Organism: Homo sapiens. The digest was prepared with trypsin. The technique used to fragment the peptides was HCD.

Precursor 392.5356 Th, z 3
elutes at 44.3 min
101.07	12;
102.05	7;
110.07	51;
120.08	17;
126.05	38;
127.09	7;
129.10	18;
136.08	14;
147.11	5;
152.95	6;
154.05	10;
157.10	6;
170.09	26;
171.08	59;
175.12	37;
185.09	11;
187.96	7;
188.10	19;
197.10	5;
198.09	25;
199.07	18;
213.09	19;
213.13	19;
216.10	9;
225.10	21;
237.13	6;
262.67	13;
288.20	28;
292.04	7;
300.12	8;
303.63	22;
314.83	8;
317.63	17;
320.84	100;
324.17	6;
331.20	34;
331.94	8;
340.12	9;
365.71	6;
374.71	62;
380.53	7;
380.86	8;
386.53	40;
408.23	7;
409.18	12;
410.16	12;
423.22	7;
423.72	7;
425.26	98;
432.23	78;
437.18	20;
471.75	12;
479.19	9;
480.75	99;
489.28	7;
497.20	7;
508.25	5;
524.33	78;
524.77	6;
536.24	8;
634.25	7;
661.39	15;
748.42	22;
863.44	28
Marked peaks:
175.12 → y1 +R
288.20 → y2 +L
425.26 → y3 +H
213.13 → y3^2+
524.33 → y4 +V
262.67 → y4^2+
661.39 → y5 +H
331.20 → y5^2+
748.42 → y6 +S
374.71 → y6^2+
863.44 → y7 +D
432.23 → y7^2+
480.75 → y8^2+ +P
320.84 → y8^3+
216.10 → b2 +QS
408.23 → y3-NH3
365.71 → y6-H2O^2+
423.22 → y7-H2O^2+
423.72 → y7-NH3^2+
471.75 → y8-H2O^2+
198.09 → b2-H2O
199.07 → b2-NH3
410.16 → b4-H2O
497.20 → b5-H2O
634.25 → b6-H2O
317.63 → b6-H2O^2+
101.07 → a1
188.10 → a2
386.53 → precursor-H2O^3+
157.10 → int(SP-CO)
185.09 → int(SP)
197.10 → int(SH-CO)
213.09 → int(PD)
225.10 → int(SH)
237.13 → int(HV)
300.12 → int(SPD)
324.17 → int(SHV)
340.12 → int(DSH)
437.18 → int(PDSH)
536.24 → int(PDSHV)
110.07 → Imm-H
Proposed peptide: QSPDSHVHLR
How sure: 0.99
Lower-ranked matches: n/a
Modified residues: none | Formula: C49H78N18O16 | Explained intensity: 78% | Protein match: Immunoglobulin superfamily member 2 (CD101, Q93033) | Location: 397-406